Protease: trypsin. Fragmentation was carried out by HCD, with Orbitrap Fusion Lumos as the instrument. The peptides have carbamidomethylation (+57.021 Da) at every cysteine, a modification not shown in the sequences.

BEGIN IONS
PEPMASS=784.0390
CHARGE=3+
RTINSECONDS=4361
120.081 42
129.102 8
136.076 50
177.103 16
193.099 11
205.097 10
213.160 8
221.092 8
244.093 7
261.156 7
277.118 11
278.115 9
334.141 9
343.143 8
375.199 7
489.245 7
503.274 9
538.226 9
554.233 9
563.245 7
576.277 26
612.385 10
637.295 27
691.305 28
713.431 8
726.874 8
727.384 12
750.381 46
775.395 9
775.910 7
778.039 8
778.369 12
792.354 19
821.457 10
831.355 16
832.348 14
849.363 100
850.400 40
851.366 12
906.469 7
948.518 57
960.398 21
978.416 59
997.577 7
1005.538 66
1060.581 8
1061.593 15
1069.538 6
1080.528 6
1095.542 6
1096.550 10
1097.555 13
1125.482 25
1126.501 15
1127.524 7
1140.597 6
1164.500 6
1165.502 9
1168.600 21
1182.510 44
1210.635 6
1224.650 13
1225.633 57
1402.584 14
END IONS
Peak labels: y2 +NK (261.156), y3 +N (375.199), y4 +N (489.245), y5 +S (576.277), y6 +D (691.305), y7 +T (792.354), y8 +G (849.363), y9 +E (978.416), y10 +F (1125.482), y10²⁺ (563.245), y11 +G (1182.510), y13 +GY (1402.584), b5 (538.226), b6 +V (637.295), b7 +L (750.381), b9 +VV (948.518), b10 +G (1005.538), b10²⁺ (503.274), b11 +Y (1168.600), b12 +G (1225.633), y1-H2O (129.102), y8-H2O (831.355), y8-NH3 (832.348), y9-H2O (960.398), y10-H2O²⁺ (554.233), y11-H2O (1164.500), prec-H2O³⁺ (778.039), prec-NH3³⁺ (778.369), internal-GF-CO (177.103), internal-GY-CO (193.099), internal-GF (205.097), internal-VL (213.160), internal-GY (221.092), internal-FE (277.118), internal-GYG (278.115), internal-GFE (334.141), imm F (120.081), imm Y (136.076)
Likeliest peptide: DLDHGVLVVGYGFEGTDSNNNK
Conf.: 99%
Elemental formula: C101H152N28O37
Theoretical neutral mass: 2349.0873 Da
Precursor mass error: +3.3 ppm
Cleavages seen: 15 of 21
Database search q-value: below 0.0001
Measured neutral mass: 2349.095 Da